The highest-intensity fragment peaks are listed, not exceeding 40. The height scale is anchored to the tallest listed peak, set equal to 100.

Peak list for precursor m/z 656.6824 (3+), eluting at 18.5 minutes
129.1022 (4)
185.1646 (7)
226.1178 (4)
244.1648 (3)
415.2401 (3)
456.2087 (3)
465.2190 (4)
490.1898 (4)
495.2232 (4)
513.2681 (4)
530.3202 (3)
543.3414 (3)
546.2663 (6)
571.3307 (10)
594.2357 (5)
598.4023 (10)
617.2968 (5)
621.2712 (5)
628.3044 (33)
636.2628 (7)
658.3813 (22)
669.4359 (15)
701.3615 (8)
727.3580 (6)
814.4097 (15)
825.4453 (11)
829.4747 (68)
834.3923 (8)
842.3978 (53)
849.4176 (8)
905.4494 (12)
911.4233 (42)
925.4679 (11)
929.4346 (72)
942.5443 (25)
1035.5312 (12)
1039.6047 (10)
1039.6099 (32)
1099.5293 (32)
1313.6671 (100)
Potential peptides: {"VRQEDVDSPLC[Carbamidomethyl]AVRPVK": 0.99}
Calculated monoisotopic mass: 1967.0258 Da | Matched intensity: 56% | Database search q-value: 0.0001 | Source protein: ATP synthase gamma chain, chloroplastic (ATPC, P12113) | Protein positions: 93-109 | Species: Chlamydomonas reinhardtii | Observed mass: 1967.025 Da | Stretches of unproven order: V1-E4, V6-D7, V13-K17
Explained peaks: 129.1022 is y1-H2O+, 415.2401 is y7++, 456.2087 is b8-H2O++, 465.2190 is b8++, 513.2681 is b4+, 598.4023 is y5+, 628.3044 is b5+, 669.4359 is y6+, 814.4097 is a7+, 829.4747 is y7+, 842.3978 is b7+, 911.4233 is b8-H2O+, 929.4346 is b8+, 942.5443 is y8+, 1039.6099 is y9+

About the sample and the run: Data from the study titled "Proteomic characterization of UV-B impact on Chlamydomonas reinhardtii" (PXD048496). Sample: Chlamydomonas reinhardtii. Sample details: material: cells, membrane-enriched pellet; treatment: UV-B; time: 16 h; medium: High Salt Medium. Protease used: trypsin. The peptides were measured on Q Exactive HF.